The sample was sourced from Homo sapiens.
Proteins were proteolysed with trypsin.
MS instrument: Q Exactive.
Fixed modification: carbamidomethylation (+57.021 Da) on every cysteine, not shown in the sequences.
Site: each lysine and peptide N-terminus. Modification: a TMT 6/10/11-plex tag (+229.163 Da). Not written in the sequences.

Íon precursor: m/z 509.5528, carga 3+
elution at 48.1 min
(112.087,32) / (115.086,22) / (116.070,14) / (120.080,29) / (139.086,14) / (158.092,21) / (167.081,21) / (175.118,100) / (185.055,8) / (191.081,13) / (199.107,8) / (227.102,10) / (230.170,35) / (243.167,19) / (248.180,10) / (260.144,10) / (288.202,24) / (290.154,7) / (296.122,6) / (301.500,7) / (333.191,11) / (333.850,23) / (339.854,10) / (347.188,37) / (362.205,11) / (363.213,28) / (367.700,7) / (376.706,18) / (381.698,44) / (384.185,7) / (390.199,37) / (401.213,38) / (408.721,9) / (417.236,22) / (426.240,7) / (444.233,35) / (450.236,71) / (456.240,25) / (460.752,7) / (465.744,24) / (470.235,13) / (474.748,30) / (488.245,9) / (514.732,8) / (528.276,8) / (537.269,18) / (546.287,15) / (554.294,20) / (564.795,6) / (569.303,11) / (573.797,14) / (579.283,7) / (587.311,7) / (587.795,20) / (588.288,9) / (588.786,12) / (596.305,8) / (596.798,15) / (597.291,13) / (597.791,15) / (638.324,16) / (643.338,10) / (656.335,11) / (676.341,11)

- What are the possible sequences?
  CFRS(ph)VS(ph)PER
Probability: 0.99

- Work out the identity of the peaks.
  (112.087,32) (imm R-NH3) / (115.086,22) (n/a) / (116.070,14) (n/a) / (120.080,29) (imm F) / (139.086,14) (n/a) / (158.092,21) (y1-NH3) / (167.081,21) (n/a) / (175.118,100) (y1) / (185.055,8) (n/a) / (191.081,13) (n/a) / (199.107,8) (n/a) / (227.102,10) (n/a) / (230.170,35) (intact tag) / (243.167,19) (n/a) / (248.180,10) (n/a) / (260.144,10) (n/a) / (288.202,24) (n/a) / (290.154,7) (n/a) / (296.122,6) (n/a) / (301.500,7) (n/a) / (333.191,11) (n/a) / (333.850,23) (n/a) / (339.854,10) (n/a) / (347.188,37) (b3^2) / (362.205,11) (a1) / (363.213,28) (n/a) / (367.700,7) (n/a) / (376.706,18) (n/a) / (381.698,44) (b4-H3PO4^2) / (384.185,7) (y3-NH3) / (390.199,37) (b1) / (401.213,38) (y3) / (408.721,9) (n/a) / (417.236,22) (n/a) / (426.240,7) (n/a) / (444.233,35) (n/a) / (450.236,71) (n/a) / (456.240,25) (n/a) / (460.752,7) (n/a) / (465.744,24) (n/a) / (470.235,13) (y4-H3PO4) / (474.748,30) (n/a) / (488.245,9) (n/a) / (514.732,8) (b6-H3PO4^2) / (528.276,8) (n/a) / (537.269,18) (b2) / (546.287,15) (n/a) / (554.294,20) (n/a) / (564.795,6) (n/a) / (569.303,11) (y5-H3PO4) / (573.797,14) (n/a) / (579.283,7) (n/a) / (587.311,7) (n/a) / (587.795,20) (n/a) / (588.288,9) (n/a) / (588.786,12) (n/a) / (596.305,8) (n/a) / (596.798,15) (n/a) / (597.291,13) (n/a) / (597.791,15) (n/a) / (638.324,16) (n/a) / (643.338,10) (n/a) / (656.335,11) (n/a) / (676.341,11) (b3-NH3)

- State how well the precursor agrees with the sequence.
  Since the calculated m/z is 509.5524, the error works out to +0.9 ppm.